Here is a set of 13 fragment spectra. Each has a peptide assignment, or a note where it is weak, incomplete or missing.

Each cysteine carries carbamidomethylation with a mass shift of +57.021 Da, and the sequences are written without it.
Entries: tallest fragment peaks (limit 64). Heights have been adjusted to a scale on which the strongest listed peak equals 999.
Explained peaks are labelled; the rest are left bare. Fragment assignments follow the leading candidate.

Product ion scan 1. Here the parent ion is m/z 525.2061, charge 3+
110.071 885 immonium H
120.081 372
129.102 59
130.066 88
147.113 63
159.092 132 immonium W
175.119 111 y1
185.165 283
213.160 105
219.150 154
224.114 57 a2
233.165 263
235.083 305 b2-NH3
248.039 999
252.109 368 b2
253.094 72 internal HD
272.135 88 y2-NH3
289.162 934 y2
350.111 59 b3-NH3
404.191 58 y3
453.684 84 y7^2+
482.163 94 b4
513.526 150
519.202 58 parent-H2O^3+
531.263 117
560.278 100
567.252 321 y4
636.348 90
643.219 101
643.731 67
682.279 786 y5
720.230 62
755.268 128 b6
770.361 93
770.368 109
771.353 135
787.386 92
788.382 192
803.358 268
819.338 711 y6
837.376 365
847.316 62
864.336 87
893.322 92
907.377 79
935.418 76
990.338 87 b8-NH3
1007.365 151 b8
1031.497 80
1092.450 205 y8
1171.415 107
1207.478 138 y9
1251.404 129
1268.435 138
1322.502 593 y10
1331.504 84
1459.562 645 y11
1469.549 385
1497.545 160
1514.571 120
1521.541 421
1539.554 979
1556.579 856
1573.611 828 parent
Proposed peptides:
  NHDDWSHDYDNR | 0.99
Matched intensity: 49%; Bond coverage: 11 of 11

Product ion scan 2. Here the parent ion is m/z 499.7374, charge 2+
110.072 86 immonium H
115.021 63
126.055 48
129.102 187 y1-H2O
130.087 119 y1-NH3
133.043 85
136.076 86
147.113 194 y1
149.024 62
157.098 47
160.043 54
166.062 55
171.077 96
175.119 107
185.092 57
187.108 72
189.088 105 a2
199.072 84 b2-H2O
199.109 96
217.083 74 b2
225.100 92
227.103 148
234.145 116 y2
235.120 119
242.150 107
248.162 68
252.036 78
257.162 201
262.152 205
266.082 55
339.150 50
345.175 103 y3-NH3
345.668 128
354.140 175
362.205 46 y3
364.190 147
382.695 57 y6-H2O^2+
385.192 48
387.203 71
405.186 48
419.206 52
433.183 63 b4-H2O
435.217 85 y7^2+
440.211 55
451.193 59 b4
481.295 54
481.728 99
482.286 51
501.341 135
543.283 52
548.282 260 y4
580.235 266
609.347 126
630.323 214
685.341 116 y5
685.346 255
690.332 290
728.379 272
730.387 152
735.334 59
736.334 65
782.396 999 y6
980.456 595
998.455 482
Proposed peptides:
  ESPHWQSK | 0.99
Matched intensity: 32%; Bond coverage: 7 of 7

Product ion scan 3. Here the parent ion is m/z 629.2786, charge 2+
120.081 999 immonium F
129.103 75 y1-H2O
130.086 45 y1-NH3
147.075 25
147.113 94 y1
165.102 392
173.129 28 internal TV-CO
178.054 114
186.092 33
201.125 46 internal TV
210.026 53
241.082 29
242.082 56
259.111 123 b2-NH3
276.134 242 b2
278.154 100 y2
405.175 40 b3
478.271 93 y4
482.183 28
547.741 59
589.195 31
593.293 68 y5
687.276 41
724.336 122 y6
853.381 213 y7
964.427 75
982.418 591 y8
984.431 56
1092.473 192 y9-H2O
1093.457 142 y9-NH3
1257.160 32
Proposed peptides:
  FQEEMDTVMK | 0.99
Matched intensity: 76%; Bond coverage: 7 of 9

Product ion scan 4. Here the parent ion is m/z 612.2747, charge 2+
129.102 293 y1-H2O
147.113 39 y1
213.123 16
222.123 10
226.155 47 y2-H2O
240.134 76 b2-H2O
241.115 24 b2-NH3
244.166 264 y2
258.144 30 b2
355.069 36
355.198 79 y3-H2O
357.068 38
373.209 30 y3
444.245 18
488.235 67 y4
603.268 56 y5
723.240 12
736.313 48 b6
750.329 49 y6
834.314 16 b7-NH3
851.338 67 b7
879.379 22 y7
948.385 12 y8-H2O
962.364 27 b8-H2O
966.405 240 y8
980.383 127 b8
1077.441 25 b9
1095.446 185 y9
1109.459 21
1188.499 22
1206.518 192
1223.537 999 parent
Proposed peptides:
  KESEFDDEPK | 0.99
Matched intensity: 89%; Bond coverage: 9 of 9

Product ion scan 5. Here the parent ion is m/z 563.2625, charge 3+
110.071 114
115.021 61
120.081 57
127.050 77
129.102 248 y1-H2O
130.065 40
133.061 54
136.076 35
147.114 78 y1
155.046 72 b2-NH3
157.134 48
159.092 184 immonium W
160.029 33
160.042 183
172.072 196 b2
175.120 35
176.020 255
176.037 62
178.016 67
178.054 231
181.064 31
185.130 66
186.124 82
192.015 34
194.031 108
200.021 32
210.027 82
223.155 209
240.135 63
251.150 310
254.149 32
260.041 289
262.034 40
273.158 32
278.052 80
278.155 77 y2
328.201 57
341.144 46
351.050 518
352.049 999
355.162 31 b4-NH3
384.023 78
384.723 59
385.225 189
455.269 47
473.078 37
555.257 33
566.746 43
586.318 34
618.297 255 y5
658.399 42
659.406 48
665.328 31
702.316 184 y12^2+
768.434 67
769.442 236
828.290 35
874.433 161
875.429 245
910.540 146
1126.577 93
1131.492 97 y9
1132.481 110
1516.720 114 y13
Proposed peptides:
  GNLSGKPDDWPQDMK | 0.90
Matched intensity: 20%; Bond coverage: 6 of 14

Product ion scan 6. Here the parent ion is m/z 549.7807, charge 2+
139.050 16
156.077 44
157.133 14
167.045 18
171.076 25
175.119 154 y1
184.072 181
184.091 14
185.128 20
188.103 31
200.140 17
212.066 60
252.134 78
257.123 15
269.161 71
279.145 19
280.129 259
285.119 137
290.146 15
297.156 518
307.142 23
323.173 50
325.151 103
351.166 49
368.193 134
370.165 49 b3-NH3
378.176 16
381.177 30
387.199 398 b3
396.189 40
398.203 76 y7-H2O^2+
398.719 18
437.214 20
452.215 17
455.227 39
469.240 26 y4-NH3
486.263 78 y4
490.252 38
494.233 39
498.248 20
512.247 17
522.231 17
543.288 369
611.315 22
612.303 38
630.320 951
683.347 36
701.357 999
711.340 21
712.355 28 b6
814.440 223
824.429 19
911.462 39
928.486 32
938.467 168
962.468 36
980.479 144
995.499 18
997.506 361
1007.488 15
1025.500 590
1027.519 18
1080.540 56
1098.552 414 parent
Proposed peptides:
  ERTEPVDPR | 0.75
  ERTEPVPDR | 0.05
The order of two neighbouring residues is in doubt.

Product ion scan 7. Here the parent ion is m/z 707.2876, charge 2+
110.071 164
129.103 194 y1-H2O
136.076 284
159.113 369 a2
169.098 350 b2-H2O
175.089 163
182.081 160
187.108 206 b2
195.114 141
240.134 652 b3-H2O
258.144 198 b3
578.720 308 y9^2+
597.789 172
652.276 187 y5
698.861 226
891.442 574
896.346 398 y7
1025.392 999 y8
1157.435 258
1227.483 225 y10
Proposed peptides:
  VSAMEDEMNEMK | 0.90
Matched intensity: 66%; Bond coverage: 5 of 11

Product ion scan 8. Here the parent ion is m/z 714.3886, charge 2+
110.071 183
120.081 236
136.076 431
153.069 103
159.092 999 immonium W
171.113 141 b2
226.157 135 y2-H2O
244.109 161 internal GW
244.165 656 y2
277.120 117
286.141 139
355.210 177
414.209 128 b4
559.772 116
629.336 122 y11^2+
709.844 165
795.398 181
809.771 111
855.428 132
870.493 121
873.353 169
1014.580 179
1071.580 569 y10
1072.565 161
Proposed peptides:
  LGWGSGWDVLLPK | 0.90
Matched intensity: 52%; Bond coverage: 4 of 12

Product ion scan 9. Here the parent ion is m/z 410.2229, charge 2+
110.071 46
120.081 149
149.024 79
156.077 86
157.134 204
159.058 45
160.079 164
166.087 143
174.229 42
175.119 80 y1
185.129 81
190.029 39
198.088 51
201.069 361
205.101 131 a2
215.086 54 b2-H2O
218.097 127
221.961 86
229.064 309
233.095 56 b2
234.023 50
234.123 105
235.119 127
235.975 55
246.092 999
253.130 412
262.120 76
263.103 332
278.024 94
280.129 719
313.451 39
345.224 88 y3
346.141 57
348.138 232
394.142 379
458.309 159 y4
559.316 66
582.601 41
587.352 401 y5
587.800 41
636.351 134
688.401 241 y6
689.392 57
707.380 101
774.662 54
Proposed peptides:
  MTEIGIR | 0.98
Matched intensity: 16%; Bond coverage: 5 of 6

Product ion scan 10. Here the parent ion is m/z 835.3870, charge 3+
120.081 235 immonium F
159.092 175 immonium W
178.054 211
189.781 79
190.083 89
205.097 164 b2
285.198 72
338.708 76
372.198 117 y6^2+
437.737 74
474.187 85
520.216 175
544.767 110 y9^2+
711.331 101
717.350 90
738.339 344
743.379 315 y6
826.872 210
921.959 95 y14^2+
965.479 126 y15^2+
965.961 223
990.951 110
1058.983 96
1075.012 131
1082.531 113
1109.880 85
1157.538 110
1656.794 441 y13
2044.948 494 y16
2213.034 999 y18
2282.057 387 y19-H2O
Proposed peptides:
  FGSPADSWWRPEPTM[+15.9949]PPTSWR | 0.90
Matched intensity: 60%; Bond coverage: 8 of 20

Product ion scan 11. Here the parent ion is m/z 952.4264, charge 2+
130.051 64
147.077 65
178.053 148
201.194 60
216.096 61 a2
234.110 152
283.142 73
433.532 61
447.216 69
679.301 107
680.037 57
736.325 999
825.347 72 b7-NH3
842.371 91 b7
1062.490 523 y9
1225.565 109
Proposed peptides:
  ENQIDQNSM[+15.9949]HNSEITK | 0.60

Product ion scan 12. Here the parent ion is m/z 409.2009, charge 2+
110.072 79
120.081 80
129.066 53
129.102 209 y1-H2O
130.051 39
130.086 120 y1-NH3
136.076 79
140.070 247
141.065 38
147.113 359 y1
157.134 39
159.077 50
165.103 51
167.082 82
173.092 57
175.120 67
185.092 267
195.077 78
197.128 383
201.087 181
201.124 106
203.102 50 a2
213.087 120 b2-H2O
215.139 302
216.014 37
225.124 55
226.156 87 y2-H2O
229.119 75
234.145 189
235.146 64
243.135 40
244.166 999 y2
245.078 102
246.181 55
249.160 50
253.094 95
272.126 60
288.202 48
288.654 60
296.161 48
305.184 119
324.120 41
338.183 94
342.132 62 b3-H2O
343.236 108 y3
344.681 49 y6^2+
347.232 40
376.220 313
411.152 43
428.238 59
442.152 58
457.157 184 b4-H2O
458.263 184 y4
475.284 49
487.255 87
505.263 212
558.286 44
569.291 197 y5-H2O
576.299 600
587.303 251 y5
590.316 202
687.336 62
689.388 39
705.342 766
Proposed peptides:
  ETEDVPK | 0.99
Matched intensity: 33%; Bond coverage: 6 of 6

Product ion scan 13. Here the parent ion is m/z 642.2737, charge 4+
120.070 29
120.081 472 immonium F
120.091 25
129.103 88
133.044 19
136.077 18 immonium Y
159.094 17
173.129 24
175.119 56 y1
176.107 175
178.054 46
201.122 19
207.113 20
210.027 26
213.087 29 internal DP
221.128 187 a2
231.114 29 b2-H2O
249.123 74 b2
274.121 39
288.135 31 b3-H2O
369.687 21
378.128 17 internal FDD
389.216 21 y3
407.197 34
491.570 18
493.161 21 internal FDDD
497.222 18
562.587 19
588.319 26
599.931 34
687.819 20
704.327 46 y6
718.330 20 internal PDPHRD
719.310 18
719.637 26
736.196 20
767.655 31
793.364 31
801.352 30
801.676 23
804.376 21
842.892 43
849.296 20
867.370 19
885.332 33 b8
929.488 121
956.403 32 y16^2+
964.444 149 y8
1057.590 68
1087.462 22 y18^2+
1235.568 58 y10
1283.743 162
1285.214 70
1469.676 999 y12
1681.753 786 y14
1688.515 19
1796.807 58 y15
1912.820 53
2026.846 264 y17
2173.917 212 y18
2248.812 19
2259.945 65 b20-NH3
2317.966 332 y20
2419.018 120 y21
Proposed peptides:
  FTGSFDDDPDPHRDPYGEEVDR | 0.99
Matched intensity: 73%; Bond coverage: 13 of 21

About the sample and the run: Taxonomy: Homo sapiens. The study asks how the ubiquitin ligase adaptor SPOP modifies ZMYND8 in clear cell renal cell carcinoma and drives mTOR inhibitor resistance. For this dataset, tagged ZMYND8 was co-expressed with ubiquitin and SPOP in 293T cells and immunopurified (anti-HA or anti-Flag) to map ubiquitination sites. Digestion of the proteins employed trypsin. Recorded on LTQ Orbitrap Elite. Peaks come from MaxQuant's processed lists, in which most multiply charged fragments are given as 1+.